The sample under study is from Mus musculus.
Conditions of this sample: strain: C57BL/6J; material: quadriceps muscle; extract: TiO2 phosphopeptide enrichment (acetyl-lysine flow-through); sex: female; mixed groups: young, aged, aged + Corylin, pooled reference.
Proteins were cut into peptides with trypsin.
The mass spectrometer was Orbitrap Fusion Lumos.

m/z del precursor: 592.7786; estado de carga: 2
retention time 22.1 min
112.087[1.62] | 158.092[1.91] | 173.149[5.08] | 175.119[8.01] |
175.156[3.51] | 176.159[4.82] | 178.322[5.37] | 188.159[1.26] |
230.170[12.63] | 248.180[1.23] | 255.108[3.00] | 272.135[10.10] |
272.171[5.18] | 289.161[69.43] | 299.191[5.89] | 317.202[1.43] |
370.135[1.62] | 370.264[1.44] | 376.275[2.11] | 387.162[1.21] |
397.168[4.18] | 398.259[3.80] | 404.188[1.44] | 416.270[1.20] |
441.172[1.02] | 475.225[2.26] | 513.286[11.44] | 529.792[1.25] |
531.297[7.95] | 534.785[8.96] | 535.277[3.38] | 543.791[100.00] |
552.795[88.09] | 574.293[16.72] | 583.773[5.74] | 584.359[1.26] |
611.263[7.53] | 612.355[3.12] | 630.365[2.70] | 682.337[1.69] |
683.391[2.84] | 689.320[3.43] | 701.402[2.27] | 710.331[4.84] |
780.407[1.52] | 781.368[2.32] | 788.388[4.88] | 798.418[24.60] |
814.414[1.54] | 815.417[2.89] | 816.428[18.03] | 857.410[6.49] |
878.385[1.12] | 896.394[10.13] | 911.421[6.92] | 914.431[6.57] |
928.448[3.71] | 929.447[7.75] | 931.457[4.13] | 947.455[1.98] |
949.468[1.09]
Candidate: [TMT6plex]-S[Phospho]VDVADNR
Match confidence: confident
Modifications: a TMT 6/10/11-plex tag on the N-terminus and phosphorylation on S1
Error: -0.9 ppm
Matched intensity: 59%
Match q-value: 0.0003
Source protein: Ankyrin repeat and SOCS box protein 3 (Asb3, Q9WV72)
Residues: 35-42
Species: Mus musculus
Observed mass: 1183.543 Da
Order not shown by the fragments: none
Annotation: 175.119 y1, 289.161 y2, 404.188 y3, 475.225 y4, 574.293 y5, 689.320 y6, 788.388 y7, 397.168 b1, 611.263 b3, 710.331 b4, 781.368 b5, 896.394 b6, 158.092 y1-17, 272.135 y2-17, 387.162 y3-17, 398.259 b2-98, 513.286 b3-98, 612.355 b4-98, 683.391 b5-98, 798.418 b6-98, 878.385 b6-18, 682.337 a4, 543.791 parent-98(2+), 583.773 parent-18(2+), 112.087 R-17 immonium, 230.170 cleaved tag